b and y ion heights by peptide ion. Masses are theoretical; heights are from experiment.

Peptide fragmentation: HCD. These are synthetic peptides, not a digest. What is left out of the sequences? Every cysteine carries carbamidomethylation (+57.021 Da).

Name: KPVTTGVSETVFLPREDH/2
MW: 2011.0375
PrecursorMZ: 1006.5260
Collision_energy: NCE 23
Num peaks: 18
156.077 8 y1
271.104 4 y2
325.223 6 b3
426.271 6 b4
527.319 6 b5
653.300 22 y5
683.409 7 b7
766.384 6 y6
770.441 5 b8
893.952 7 y16^2+
899.483 5 b9
913.453 9 y7
928.991 100 b17^2+
942.479 20 y17^2+
1099.599 5 b11
1329.643 12 y11
1359.752 8 b13
1586.781 5 y14

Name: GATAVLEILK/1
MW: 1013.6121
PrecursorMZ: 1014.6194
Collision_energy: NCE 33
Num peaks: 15
147.113 27 y1
230.114 19 b3
260.197 21 y2
301.151 83 b4
373.281 37 y3
400.219 90 b5
502.324 43 y4
513.303 56 b6
615.408 45 y5
642.346 100 b7
714.476 13 y6
755.430 38 b8
785.513 7 y7
868.514 7 b9
886.561 7 y8

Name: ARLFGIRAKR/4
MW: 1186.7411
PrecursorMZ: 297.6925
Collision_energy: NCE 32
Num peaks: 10
175.119 62 y1
228.146 67 b2
265.680 37 y4^2+
303.214 4 y2
322.222 8 y5^2+
341.230 25 b3
350.732 100 y6^2+
372.909 7 y9^3+
374.251 14 y3
424.267 17 y7^2+

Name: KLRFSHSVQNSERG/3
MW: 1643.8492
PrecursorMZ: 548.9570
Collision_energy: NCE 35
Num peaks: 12
385.227 44 b6^2+
428.743 61 b7^2+
448.215 16 y4
478.277 31 b8^2+
542.307 10 b9^2+
562.258 55 y5
690.317 100 y6
758.884 14 y13^2+
769.447 11 b6
789.385 41 y7
876.417 25 y8
955.547 11 b8

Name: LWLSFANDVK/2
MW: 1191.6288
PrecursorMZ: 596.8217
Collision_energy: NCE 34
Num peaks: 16
147.113 8 y1
246.181 16 y2
300.171 93 b2
361.208 9 y3
413.255 4 b3
447.240 1 y8^2+
475.251 14 y4
500.287 1 b4
540.280 1 y9^2+
546.288 20 y5
647.355 1 b5
693.357 22 y6
718.392 1 b6
780.389 79 y7
893.473 100 y8
1079.552 9 y9

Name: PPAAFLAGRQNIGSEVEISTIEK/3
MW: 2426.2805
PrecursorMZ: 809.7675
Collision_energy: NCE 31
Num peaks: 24
147.113 42 y1
195.113 11 b2
266.150 17 b3
276.155 33 y2
337.187 16 b4
389.239 22 y3
484.255 16 b5
562.304 10 b11^2+
577.319 29 y5
618.846 16 b12^2+
668.377 14 b7
755.394 17 b15^2+
804.928 33 b16^2+
819.446 24 y7
869.450 100 b17^2+
880.463 32 y16^2+
915.981 41 y17^2+
925.992 29 b18^2+
972.523 31 y18^2+
1046.058 40 y19^2+
1081.576 30 y20^2+
1141.095 18 b22^2+
1165.621 34 y22^2+
1191.610 16 y11

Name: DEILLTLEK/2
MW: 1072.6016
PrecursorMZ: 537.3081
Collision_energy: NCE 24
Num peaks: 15
147.113 3 y1
245.077 90 b2
276.155 4 y2
358.161 38 b3
358.731 1 y6^2+
389.239 5 y3
415.273 9 y7^2+
471.245 12 b4
490.287 23 y4
584.329 3 b5
603.371 55 y5
685.377 1 b6
716.455 100 y6
829.539 69 y7
927.503 1 b8

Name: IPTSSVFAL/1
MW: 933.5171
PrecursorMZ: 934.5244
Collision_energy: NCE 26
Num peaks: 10
211.144 6 b2
312.192 7 b3
350.207 8 y3
399.224 13 b4
486.256 30 b5
585.324 90 b6
623.340 5 y6
732.393 66 b7
803.430 100 b8
821.440 35 y8

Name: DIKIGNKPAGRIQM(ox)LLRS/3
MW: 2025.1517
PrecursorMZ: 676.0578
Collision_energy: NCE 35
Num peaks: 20
106.050 5 y1
229.118 20 b2
262.151 2 y2
357.213 12 b3
375.235 2 y3
470.297 33 b4
488.319 1 y4
527.319 7 b5
545.313 2 y9^2+
629.358 50 y11^2+
635.354 2 y5
641.362 6 b6
693.406 13 y12^2+
750.427 10 y13^2+
769.457 3 b7
769.927 3 b14^2+
778.938 100 y14^2+
826.469 4 b15^2+
835.480 61 y15^2+
899.528 12 y16^2+

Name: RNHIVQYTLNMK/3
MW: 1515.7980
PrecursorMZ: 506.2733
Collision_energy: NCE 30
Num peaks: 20
147.113 19 y1
204.609 10 b3^2+
261.151 49 b4^2+
271.151 2 b2
278.153 6 y2
310.685 17 b5^2+
374.714 26 b6^2+
392.196 14 y3
408.210 100 b3
449.229 2 y7^2+
456.246 10 b7^2+
505.280 12 y4
521.294 38 b4
563.312 2 b9^2+
606.328 21 y5
620.363 26 b5
748.421 11 b6
769.391 36 y6
897.450 25 y7
996.518 12 y8

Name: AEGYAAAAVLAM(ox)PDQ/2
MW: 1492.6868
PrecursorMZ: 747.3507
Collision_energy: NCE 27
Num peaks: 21
147.076 25 y1
201.087 6 b2
258.108 4 b3
262.103 9 y2
359.156 100 y3
421.172 3 b4
492.209 5 b5
506.192 16 y4
563.246 7 b6
577.229 6 y5
634.283 11 b7
690.313 18 y6
705.320 12 b8
789.381 6 y7
804.389 14 b9
860.418 5 y8
917.473 8 b10
931.455 2 y9
988.510 8 b11
1002.492 1 y10
1135.545 7 b12

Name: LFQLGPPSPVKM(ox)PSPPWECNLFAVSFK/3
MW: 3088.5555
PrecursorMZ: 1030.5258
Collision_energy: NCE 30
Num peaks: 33
147.113 7 y1
261.160 20 b2
276.163 2 y5^2+
294.181 10 y2
381.213 32 y3
389.218 72 b3
480.282 13 y4
502.302 9 b4
551.319 15 y5
559.324 11 b5
656.360 9 b12^2+
698.387 12 y6
748.403 3 b14^2+
749.363 9 y12^2+
797.890 100 y13^2+
840.461 6 b8
889.932 1 y15^2+
925.514 6 y8
938.495 9 b17^2+
1027.497 4 y17^2+
1036.583 6 b10
1085.545 10 y9
1214.587 18 y10
1217.600 6 y21^2+
1266.127 13 y22^2+
1294.637 8 y23^2+
1311.713 6 b12
1351.179 2 y24^2+
1400.667 5 y11
1495.798 10 b14
1497.719 16 y12
1594.772 18 y13
1778.857 5 y15

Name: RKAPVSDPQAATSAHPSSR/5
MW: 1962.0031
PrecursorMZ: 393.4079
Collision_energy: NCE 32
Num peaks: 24
175.119 8 y1
223.622 7 y4^2+
276.684 5 b5^2+
292.151 18 y5^2+
320.200 6 b6^2+
327.670 5 y6^2+
349.183 9 y3
356.240 4 b3
371.186 17 y7^2+
377.714 53 b7^2+
421.709 23 y8^2+
426.240 8 b8^2+
446.236 100 y4
457.228 8 y9^2+
490.270 9 b9^2+
492.746 3 y10^2+
552.362 5 b5
583.295 22 y5
639.394 4 b6
654.332 10 y6
741.364 11 y7
754.421 32 b7
842.411 5 y8
1050.569 2 b10

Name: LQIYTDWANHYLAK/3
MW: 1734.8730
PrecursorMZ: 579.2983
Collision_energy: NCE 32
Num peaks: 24
147.113 19 y1
218.150 25 y2
242.150 100 b2
316.182 1 y5^2+
331.234 11 y3
355.234 9 b3
373.203 2 y6^2+
408.722 1 y7^2+
494.297 15 y4
501.761 20 y8^2+
518.297 1 b4
559.275 17 y9^2+
609.799 47 y10^2+
631.356 12 y5
691.330 50 y11^2+
745.399 21 y6
747.872 39 y12^2+
795.391 2 b13^2+
811.902 6 y13^2+
816.436 35 y7
1002.516 22 y8
1117.542 21 y9
1218.590 29 y10
1381.654 6 y11